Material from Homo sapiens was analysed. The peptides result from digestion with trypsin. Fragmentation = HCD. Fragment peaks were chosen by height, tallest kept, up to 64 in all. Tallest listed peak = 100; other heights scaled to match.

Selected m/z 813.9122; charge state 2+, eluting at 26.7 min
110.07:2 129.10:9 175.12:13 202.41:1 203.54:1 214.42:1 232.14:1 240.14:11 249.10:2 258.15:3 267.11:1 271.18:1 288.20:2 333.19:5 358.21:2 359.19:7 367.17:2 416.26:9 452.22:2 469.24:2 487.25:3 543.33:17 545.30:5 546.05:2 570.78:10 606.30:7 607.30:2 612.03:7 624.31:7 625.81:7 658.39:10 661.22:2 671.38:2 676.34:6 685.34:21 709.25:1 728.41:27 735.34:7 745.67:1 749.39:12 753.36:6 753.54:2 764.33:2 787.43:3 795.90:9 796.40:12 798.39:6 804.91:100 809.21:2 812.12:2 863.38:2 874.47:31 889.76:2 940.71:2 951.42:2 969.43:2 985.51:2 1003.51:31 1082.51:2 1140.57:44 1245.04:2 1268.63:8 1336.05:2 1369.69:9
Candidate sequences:
  EKTQHESELEQLR [secure, 99%]
Modified residues: none
Calculated mass: 1625.8009 Da
Precursor error: +5.5 ppm
Intensity explained: 75%
Bond coverage: 12 of 12
From protein: Pericentrin (PCNT, O95613)
Species: Homo sapiens
Neutral mass: 1625.810 Da
Labelled peaks: 175.12 [y1] | 288.20 [y2] | 416.26 [y3] | 545.30 [y4] | 658.39 [y5] | 787.43 [y6] | 874.47 [y7] | 1003.51 [y8] | 1140.57 [y9] | 570.78 [y9++] | 1268.63 [y10] | 1369.69 [y11] | 685.34 [y11++] | 749.39 [y12++] | 258.15 [b2] | 359.19 [b3] | 487.25 [b4] | 624.31 [b5] | 753.36 [b6] | 969.43 [b8] | 1082.51 [b9] | 271.18 [y2-NH3] | 985.51 [y8-H2O] | 625.81 [y10-H2O++] | 676.34 [y11-H2O++] | 240.14 [b2-H2O] | 469.24 [b4-H2O] | 606.30 [b5-H2O] | 735.34 [b6-H2O] | 951.42 [b8-H2O] | 804.91 [prec-H2O++] | 249.10 [int. HE-H2O] | 267.11 [int. HE] | 358.21 [int. KTQ] | 367.17 [int. TQH] | 110.07 [imm(H)]